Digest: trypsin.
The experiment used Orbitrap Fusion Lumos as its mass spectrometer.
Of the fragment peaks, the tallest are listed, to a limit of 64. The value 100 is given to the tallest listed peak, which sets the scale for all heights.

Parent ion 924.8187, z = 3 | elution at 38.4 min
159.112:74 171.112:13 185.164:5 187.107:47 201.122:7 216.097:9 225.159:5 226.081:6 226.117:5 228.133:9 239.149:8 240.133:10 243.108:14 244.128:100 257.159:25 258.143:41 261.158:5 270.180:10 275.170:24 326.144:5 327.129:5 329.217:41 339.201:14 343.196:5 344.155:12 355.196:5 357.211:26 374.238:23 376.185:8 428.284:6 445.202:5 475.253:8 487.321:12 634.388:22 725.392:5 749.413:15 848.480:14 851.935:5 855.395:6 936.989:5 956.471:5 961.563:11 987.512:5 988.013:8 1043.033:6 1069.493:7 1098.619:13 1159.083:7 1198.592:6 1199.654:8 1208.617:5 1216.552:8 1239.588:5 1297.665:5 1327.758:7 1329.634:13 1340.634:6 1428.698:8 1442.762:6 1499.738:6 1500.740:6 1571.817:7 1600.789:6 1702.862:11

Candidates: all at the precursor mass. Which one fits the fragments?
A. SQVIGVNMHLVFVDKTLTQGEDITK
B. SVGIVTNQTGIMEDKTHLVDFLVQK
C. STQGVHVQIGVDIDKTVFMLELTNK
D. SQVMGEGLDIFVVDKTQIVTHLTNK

B, peptide SVGIVTNQTGIMEDKTHLVDFLVQK.

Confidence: near certain
Interpreted peaks: [(275.170, "y2+"), (374.238, "y3+"), (487.321, "y4+"), (634.388, "y5+"), (749.413, "y6+"), (848.480, "y7+"), (961.563, "y8+"), (1098.619, "y9+"), (1199.654, "y10+"), (1327.758, "y11+"), (1571.817, "y13+"), (1702.862, "y14+"), (851.935, "y14++"), (936.989, "y16++"), (987.512, "y17++"), (1159.083, "y20++"), (1208.617, "y21++"), (187.107, "b2+"), (244.128, "b3+"), (357.211, "b4+"), (257.159, "y2-H2O+"), (258.143, "y2-NH3+"), (1043.033, "y18-NH3++"), (226.117, "b3-H2O+"), (339.201, "b4-H2O+"), (159.112, "a2+"), (329.217, "a4+"), (171.112, "GI internal"), (201.122, "VT internal"), (216.097, "TN internal"), (228.133, "VQ internal"), (243.108, "NQ internal"), (261.158, "FL internal"), (270.180, "VGI internal"), (326.144, "TNQ-H2O internal"), (344.155, "TNQ internal"), (376.185, "DFL internal"), (445.202, "TNQT internal"), (475.253, "LVDF internal"), (988.013, "y17++ isotope")]